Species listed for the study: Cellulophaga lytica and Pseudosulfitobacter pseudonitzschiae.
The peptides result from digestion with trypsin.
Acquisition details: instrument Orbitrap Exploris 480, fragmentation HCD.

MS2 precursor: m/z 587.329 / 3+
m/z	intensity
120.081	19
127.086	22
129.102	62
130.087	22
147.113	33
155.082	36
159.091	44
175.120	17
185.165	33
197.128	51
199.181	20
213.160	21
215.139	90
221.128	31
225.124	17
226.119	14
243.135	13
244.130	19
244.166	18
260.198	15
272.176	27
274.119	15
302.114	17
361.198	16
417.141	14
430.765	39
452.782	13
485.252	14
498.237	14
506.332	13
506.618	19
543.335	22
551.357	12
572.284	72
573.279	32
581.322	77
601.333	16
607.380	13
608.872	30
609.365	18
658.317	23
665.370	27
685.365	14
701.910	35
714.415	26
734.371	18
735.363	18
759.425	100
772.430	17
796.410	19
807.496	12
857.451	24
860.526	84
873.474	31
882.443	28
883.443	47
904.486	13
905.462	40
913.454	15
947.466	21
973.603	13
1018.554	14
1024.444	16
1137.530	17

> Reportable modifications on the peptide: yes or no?
No, there is none to report.

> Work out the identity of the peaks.
y1 +K (147.113), y2 +I (260.198), y4 +FV (506.332), y7 +PEK (860.526), y7(2+) (430.765), y8 +L (973.603), y9(2+) +K (551.357), y10(2+) +D (608.872), y11(2+) +W (701.910), y12(2+) +D (759.425), y12(3+) (506.618), b2 +EI (243.135), y1-H2O (129.102), y1-NH3 (130.087), b2-H2O (225.124), b7-H2O (882.443), a2 (215.139), parent-H2O(3+) (581.322), internal DWD (417.141), internal PEKFV (601.333), imm F (120.081), imm W (159.091)

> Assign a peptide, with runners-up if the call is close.
EIDWDKLPEKFVIK (99%)